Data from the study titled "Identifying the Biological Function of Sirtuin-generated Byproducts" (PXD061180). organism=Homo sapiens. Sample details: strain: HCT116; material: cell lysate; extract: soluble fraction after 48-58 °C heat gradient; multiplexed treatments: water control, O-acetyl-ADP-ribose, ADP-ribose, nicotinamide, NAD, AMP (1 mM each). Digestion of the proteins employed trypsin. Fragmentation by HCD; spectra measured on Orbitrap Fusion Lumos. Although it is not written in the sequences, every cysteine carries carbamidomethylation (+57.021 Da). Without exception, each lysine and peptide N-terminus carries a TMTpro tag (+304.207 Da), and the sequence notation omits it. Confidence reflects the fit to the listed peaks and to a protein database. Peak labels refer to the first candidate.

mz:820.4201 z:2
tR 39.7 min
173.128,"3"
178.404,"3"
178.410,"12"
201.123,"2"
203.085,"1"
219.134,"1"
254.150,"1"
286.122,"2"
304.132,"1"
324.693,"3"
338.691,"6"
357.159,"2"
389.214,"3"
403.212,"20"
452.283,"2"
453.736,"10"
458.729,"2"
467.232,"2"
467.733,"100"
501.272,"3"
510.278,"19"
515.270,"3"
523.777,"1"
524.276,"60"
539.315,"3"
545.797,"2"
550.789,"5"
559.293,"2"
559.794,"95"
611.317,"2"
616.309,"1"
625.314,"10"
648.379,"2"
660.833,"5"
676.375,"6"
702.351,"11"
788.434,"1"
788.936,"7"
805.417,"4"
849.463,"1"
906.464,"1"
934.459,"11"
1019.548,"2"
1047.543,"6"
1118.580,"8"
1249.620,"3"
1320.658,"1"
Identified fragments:
| m/z | ion |
|---|---|
| 219.13 | y2 +VT |
| 452.28 | b1 +F |
| 539.32 | b2 +S |
| 676.38 | b3 +H |
| 805.42 | b4 +E |
| 934.46 | b5 +E |
| 1047.54 | b6 +I |
| 524.28 | b6++ |
| 1118.58 | b7 +A |
| 559.79 | b7++ |
| 1249.62 | b8 +M |
| 625.31 | b8++ |
| 1320.66 | b9 +A |
| 660.83 | b9++ |
| 201.12 | y2-H2O |
| 515.27 | b6-H2O++ |
| 550.79 | b7-H2O++ |
| 616.31 | b8-H2O++ |
| 702.35 | b10-H2O++ |
| 648.38 | a3 |
| 906.46 | a5 |
| 1019.55 | a6 |
| 203.09 | internal AM |
| 286.12 | internal MAT-H2O |
| 304.13 | internal MAT |
Peptide: FSHEEIAMATVT
Chance of being right: 99%
Formula: C66[13C]7H115N15[15N]2O23S; Mass error: +0.5 ppm; Intensity explained: 55%; Backbone bonds with an ion: 10 of 11; Termini: one end was not made by the enzyme; Stretches of unproven order: V11-T12